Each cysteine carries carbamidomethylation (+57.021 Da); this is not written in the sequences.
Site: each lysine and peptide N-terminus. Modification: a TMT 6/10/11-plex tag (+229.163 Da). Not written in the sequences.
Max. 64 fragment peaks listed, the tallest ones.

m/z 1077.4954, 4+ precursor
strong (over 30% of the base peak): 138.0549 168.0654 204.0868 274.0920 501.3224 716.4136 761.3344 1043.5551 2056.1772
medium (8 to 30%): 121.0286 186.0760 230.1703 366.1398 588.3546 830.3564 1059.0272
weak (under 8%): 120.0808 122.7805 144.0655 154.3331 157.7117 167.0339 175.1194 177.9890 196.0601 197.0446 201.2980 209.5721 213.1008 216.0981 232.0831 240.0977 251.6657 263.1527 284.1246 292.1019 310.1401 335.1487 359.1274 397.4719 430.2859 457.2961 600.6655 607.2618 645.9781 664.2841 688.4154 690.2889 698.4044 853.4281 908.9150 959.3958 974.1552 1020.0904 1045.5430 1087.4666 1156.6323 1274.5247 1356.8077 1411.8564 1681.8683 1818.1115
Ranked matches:
  SLASQPTELNSEVLEQSQQSTSLTFGEGAES[+79.9663]PGGQSCR picked at isotope +1 - 0.90
Calculated mass: 4304.9583 Da
Cleavages seen: 11 of 37
Protein match: FERM, ARHGEF and pleckstrin domain-containing protein 1 (FARP1, Q9Y4F1)
Location: 373-410
Peak identities: 175.1194 -> y1, 335.1487 -> y2, 607.2618 -> y5, 664.2841 -> y6, 761.3344 -> y7, 430.2859 -> b2, 501.3224 -> b3, 588.3546 -> b4, 716.4136 -> b5, 1043.5551 -> b8, 1156.6323 -> b9, 830.3564 -> y8-H3PO4, 959.3958 -> y9-H3PO4, 1087.4666 -> y11-H3PO4, 698.4044 -> b5-H2O, 1681.8683 -> b14-NH3, 688.4154 -> a5, 120.0808 -> imm. F, 230.1703 -> intact tag

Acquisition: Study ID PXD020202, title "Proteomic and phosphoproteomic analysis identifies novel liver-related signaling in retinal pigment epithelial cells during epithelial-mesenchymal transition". Sample: Homo sapiens. Sample conditions: strain: hiPSC-derived retinal pigment epithelium (from IMR-90 fibroblast iPSCs); material: cells. The enzyme used for digestion was trypsin. MS instrument: Q Exactive. Fragment peaks have been charge-reduced to 1+ wherever their charge could be determined.